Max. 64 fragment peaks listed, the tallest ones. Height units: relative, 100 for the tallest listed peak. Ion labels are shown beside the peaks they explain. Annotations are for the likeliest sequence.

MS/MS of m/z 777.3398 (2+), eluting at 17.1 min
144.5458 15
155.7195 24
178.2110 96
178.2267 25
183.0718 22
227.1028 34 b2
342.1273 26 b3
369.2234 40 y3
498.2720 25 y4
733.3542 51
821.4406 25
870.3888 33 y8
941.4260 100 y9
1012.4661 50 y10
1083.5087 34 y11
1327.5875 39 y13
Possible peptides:
1) PEDEAAAGAEDEPPR (prob. 99%)
PTMs: none | Formula: C63H96N18O28 | Monoisotopic mass: 1552.6641 Da | Error: +0.6 ppm | Matched intensity: 60% | Cleavages seen: 8 of 14 | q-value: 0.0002

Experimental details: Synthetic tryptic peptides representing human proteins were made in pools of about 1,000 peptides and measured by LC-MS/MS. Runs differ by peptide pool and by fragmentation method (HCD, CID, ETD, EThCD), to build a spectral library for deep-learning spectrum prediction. Sample details: run type: standard; material: synthetic tryptic peptide pool. These are HCD spectra acquired on Orbitrap Fusion ETD. Sample: chemically synthesised peptides.